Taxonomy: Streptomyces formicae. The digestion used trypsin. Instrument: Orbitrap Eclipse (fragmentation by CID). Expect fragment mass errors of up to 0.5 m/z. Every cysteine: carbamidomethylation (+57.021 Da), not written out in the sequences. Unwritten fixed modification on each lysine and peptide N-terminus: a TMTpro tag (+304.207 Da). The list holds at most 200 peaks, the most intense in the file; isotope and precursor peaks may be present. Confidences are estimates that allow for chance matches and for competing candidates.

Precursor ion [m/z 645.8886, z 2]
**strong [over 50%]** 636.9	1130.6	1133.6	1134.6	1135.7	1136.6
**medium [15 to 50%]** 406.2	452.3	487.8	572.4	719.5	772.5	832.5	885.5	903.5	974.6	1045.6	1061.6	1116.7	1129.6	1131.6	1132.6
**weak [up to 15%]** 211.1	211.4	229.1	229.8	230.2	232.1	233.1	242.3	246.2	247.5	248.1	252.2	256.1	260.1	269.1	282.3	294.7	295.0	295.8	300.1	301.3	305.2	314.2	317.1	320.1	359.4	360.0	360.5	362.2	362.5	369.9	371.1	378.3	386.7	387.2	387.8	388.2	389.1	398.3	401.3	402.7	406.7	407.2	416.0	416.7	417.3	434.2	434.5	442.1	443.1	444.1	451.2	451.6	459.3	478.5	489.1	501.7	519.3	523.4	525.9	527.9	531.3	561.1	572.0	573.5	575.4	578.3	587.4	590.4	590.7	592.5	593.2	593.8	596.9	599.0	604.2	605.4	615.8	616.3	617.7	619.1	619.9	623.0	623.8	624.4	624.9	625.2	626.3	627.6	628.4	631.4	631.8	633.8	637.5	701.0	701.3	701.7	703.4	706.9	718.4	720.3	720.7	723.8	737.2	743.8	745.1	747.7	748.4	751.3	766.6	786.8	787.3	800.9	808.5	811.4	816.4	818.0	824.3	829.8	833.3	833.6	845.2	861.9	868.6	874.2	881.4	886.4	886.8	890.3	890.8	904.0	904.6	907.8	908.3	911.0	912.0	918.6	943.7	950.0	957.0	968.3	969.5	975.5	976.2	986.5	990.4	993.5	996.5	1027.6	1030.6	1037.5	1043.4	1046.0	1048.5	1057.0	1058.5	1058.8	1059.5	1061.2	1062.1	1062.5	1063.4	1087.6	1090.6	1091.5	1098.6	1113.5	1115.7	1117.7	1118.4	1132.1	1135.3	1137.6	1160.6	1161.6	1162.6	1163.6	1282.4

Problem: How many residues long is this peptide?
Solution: 10 residues in total.

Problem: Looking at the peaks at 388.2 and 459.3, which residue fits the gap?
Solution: The gap comes to 71.1. The residue that fits is alanine (A), residue mass 71.0.

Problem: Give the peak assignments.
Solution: 388.2 y4, 459.3 y5, 230.2 y5^2+, 572.4 y6, 772.5 y8, 885.5 y9, 406.2 b1, 519.3 b2, 590.4 b3, 719.5 b4, 832.5 b5, 903.5 b6, 974.6 b7, 1045.6 b8, 1116.7 b9, 229.1 y2-NH3, 300.1 y3-NH3, 636.9 parent-H2O^2+, 389.1 y4 M+1, 573.5 y6 M+1, 720.3 b4 M+1, 886.4 y9 M+1, 975.5 b7 M+1, 1117.7 b9 M+1

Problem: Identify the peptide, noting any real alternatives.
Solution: {"TLAEIAAAAR": "almost certain"}

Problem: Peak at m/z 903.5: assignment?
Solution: The peak at m/z 903.5 is the ion b6, which here means the first 6 residues (TLAEIA), charge 1+.

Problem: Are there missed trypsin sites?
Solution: It has none.

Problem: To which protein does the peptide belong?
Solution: Putative secreted protein (KY5_3505, A0A291QAL8), residues 229 to 238.